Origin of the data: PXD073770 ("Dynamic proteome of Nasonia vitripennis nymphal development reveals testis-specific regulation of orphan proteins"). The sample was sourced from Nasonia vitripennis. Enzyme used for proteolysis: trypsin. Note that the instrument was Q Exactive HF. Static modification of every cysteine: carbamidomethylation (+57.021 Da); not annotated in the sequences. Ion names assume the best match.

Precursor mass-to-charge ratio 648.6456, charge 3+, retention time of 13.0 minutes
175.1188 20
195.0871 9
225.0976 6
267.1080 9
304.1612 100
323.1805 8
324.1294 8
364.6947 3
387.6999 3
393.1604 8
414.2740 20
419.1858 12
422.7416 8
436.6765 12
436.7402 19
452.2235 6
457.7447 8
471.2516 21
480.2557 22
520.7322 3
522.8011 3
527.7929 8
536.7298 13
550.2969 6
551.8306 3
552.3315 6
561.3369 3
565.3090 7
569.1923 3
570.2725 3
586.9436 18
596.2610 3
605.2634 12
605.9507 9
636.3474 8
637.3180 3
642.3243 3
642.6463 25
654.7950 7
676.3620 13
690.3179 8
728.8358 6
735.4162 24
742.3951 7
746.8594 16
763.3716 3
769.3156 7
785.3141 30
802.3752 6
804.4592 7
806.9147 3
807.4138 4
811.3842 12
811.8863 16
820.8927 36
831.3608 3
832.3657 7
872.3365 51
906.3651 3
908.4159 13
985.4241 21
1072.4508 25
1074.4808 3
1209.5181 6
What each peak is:
175.1188: y1
304.1612: y2
419.1858: y3
785.3141: y6
393.1604: y6²⁺
872.3365: y7
436.6765: y7²⁺
985.4241: y8
1072.4508: y9
536.7298: y9²⁺
1209.5181: y10
605.2634: y10²⁺
654.7950: y11²⁺
690.3179: y12²⁺
746.8594: y13²⁺
811.3842: y14²⁺
586.9436: y15³⁺
908.4159: y16²⁺
605.9507: y16³⁺
323.1805: b3
452.2235: b4
565.3090: b5
636.3474: b6
735.4162: b7
436.7402: b8²⁺
480.2557: b9²⁺
763.3716: b14²⁺
820.8927: b15²⁺
596.2610: y10-H2O²⁺
802.3752: y14-H2O²⁺
471.2516: b9-H2O²⁺
527.7929: b10-H2O²⁺
811.8863: b15-H2O²⁺
642.6463: p-H2O³⁺
195.0871: GH internal
225.0976: HS internal
267.1080: HE internal
324.1294: GHE internal
Call: KGHEIAVHSISHNDDER (probable)
Modified residues: none
Elemental formula: C80H126N28O29
Monoisotopic mass: 1942.9246 Da
Backbone bonds with an ion: 14 of 16
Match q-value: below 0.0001
Observed mass: 1942.915 Da
Stretches of unproven order: H12-D14